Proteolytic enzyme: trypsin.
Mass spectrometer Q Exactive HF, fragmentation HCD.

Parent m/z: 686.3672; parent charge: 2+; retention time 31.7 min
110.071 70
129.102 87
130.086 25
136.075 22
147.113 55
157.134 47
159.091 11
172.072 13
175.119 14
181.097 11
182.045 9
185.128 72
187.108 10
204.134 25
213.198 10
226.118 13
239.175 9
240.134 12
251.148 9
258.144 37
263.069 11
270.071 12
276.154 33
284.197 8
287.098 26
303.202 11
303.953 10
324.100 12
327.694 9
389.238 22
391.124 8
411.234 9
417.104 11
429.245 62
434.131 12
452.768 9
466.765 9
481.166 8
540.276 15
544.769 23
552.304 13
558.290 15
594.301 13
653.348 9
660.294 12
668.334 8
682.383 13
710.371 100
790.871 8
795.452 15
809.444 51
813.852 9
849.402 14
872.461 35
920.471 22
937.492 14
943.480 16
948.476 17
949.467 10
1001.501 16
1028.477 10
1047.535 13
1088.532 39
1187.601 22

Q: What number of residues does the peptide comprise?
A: It contains 12 residues.

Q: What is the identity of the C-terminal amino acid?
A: K = lysine.

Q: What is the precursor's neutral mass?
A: Taking the proton mass 1.00728 off the m/z and then multiplying by 2 gives 1370.720 Da.

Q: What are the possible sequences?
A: ALVSEWKEPQGK
Confidence: 99%
Also possible: none

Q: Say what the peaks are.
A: y1 +K 147.11 | y2 +G 204.13 | y4 +PQ 429.25 | y5 +E 558.29 | y7 +WK 872.46 | y8 +E 1001.50 | y9 +S 1088.53 | y9^2 544.77 | y10 +V 1187.60 | y10^2 594.30 | b2 +AL 185.13 | b3 +V 284.20 | b8 943.48 | y1-H2O 129.10 | y1-NH3 130.09 | y2-NH3 187.11 | y4-H2O 411.23 | y5-H2O 540.28 | b6-H2O 668.33 | a2 157.13 | immonium W 159.09
Another precursor seems to contribute: GNDM(+15.99)QVGTYIEK, charge 2, m/z 685.81; its peaks: b2 172.07 | y2 276.15 | b3 287.10 | y3 389.24 | b4 434.13 | y4 552.30 | y5 653.35 | y6 710.37 | y7 809.44 | y8 937.49